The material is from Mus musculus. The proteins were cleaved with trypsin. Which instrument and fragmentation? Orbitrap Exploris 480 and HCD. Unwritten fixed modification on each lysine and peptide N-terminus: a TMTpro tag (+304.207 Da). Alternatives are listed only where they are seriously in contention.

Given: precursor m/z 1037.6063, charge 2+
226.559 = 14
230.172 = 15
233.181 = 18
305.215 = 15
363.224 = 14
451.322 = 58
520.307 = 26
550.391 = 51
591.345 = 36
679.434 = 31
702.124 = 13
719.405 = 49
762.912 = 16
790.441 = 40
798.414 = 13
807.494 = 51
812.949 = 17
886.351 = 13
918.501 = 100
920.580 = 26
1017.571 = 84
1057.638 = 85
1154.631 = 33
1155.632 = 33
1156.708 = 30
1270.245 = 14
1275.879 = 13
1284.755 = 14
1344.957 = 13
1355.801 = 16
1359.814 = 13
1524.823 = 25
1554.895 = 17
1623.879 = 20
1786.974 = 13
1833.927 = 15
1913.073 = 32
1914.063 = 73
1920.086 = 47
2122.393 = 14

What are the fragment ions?
tag ion: 305.22
y1+: 451.32
b2+: 520.31
y2+: 550.39
b3+: 591.35
y3+: 679.43
b4+: 719.41
b11++: 762.91
b5+: 790.44
y4+: 807.49
b6+: 918.50
y5+: 920.58
b7+: 1017.57
y6+: 1057.64
b8+: 1154.63
b8+ isotope: 1155.63
y7+: 1156.71
y8+: 1284.76
y9+: 1355.80
b11+: 1524.82
y11+: 1554.90
b12+: 1623.88

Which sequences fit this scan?
SQAQAQVHLQEVK (prob. 99%)